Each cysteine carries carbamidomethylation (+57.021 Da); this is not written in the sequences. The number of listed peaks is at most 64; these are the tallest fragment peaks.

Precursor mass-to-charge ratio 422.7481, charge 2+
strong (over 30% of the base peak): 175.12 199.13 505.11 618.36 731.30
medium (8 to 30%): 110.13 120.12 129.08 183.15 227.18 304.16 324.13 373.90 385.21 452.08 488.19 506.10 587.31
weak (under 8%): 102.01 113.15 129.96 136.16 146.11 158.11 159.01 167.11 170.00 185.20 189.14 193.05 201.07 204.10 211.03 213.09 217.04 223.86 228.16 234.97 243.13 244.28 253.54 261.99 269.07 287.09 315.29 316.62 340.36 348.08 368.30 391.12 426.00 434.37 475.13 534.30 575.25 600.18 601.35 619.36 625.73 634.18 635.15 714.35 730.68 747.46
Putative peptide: ILLNSER
How sure: 0.30
Next best: LLLNSER - 0.30; LILNSER - 0.30
These differ only by I and L, which have the same mass.
Annotated peaks (first sequence): 158.11 y1-NH3, 175.12 y1, 199.13 a2, 227.18 b2, 304.16 y2, 340.36 b3, 391.12 y3, 488.19 y4-NH3, 505.11 y4, 506.10 y4 13C, 618.36 y5, 619.36 y5 13C, 714.35 y6-NH3, 731.30 y6

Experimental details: Spectral libraries for DIA and PRM assays of viral proteins were also generated. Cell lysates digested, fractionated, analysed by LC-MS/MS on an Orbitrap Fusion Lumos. Enzyme: trypsin. Instrument used: Orbitrap Fusion Lumos. Fragment tolerance: 0.5 m/z.